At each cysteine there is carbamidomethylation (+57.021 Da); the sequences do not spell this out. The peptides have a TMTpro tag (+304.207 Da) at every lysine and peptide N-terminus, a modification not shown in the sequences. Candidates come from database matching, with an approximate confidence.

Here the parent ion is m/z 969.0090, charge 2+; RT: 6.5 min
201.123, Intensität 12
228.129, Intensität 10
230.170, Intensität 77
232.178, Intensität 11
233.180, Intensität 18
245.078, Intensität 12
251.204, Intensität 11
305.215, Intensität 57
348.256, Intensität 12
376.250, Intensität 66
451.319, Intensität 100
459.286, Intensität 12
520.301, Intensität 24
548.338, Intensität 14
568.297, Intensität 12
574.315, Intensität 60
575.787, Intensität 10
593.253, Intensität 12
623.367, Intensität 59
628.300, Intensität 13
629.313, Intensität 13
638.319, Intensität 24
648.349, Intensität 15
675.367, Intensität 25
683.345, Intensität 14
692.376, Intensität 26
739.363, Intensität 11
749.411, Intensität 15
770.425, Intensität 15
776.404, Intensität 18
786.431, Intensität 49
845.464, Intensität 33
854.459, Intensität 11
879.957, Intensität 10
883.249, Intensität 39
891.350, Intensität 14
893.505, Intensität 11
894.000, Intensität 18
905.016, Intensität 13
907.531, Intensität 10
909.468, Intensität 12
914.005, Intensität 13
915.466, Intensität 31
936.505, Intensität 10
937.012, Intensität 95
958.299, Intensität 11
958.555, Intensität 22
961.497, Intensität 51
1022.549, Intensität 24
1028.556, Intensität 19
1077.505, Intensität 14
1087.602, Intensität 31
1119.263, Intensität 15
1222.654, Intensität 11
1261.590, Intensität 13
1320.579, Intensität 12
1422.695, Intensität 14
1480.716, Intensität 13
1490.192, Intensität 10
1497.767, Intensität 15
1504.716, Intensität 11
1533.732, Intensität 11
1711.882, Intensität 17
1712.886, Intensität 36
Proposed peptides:
#1 AM[+15.9949]DTLGIEYGDK (confidence 99%)
Chemical formula: C72[13C]14H139N15[15N]4O28S; Calculated mass: 1936.0109 Da; Precursor error: -3.8 ppm; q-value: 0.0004; Protein's organism: Homo sapiens; Residues whose order the peaks leave open: M2-D3, L5-G6, G10-D11
Peak labels:
201.123, Intensität 12 <unassigned>
228.129, Intensität 10 <unassigned>
230.170, Intensität 77 <unassigned>
232.178, Intensität 11 <unassigned>
233.180, Intensität 18 <unassigned>
245.078, Intensität 12 <unassigned>
251.204, Intensität 11 <unassigned>
305.215, Intensität 57 <whole tag>
348.256, Intensität 12 <a1>
376.250, Intensität 66 <b1>
451.319, Intensität 100 <y1>
459.286, Intensität 12 <b2-CH4SO>
520.301, Intensität 24 <unassigned>
548.338, Intensität 14 <y2-H2O>
568.297, Intensität 12 <unassigned>
574.315, Intensität 60 <b3-CH4SO>
575.787, Intensität 10 <unassigned>
593.253, Intensität 12 <unassigned>
623.367, Intensität 59 <y3>
628.300, Intensität 13 <unassigned>
629.313, Intensität 13 <unassigned>
638.319, Intensität 24 <b3>
648.349, Intensität 15 <unassigned>
675.367, Intensität 25 <b4-CH4SO>
683.345, Intensität 14 <unassigned>
692.376, Intensität 26 <unassigned>
739.363, Intensität 11 <b4>
749.411, Intensität 15 <unassigned>
770.425, Intensität 15 <unassigned>
776.404, Intensität 18 <unassigned>
786.431, Intensität 49 <y4>
845.464, Intensität 33 <b6-CH4SO>
854.459, Intensität 11 <unassigned>
879.957, Intensität 10 <unassigned>
883.249, Intensität 39 <unassigned>
891.350, Intensität 14 <unassigned>
893.505, Intensität 11 <unassigned>
894.000, Intensität 18 <unassigned>
905.016, Intensität 13 <unassigned>
907.531, Intensität 10 <unassigned>
909.468, Intensität 12 <b6>
914.005, Intensität 13 <unassigned>
915.466, Intensität 31 <y5>
936.505, Intensität 10 <unassigned>
937.012, Intensität 95 <precursor-CH4SO 2+>
958.299, Intensität 11 <unassigned>
958.555, Intensität 22 <b7-CH4SO>
961.497, Intensität 51 <unassigned>
1022.549, Intensität 24 <b7>
1028.556, Intensität 19 <y6>
1077.505, Intensität 14 <unassigned>
1087.602, Intensität 31 <unassigned>
1119.263, Intensität 15 <unassigned>
1222.654, Intensität 11 <unassigned>
1261.590, Intensität 13 <unassigned>
1320.579, Intensität 12 <unassigned>
1422.695, Intensität 14 <unassigned>
1480.716, Intensität 13 <unassigned>
1490.192, Intensität 10 <unassigned>
1497.767, Intensität 15 <y11-CH4SO>
1504.716, Intensität 11 <unassigned>
1533.732, Intensität 11 <unassigned>
1711.882, Intensität 17 <unassigned>
1712.886, Intensität 36 <unassigned>

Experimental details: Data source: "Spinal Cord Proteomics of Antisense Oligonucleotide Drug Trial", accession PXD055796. The specimen is from Homo sapiens. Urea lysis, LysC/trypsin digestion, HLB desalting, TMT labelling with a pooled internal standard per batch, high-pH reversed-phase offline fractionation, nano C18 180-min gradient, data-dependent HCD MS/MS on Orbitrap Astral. Conditions of this sample: run type: fraction series; material: spinal cord tissue; extract: high-pH reversed-phase peptide fraction; fraction: 62. Protein digestion was performed with trypsin. MS2 spectra: HCD, acquired on Orbitrap Astral.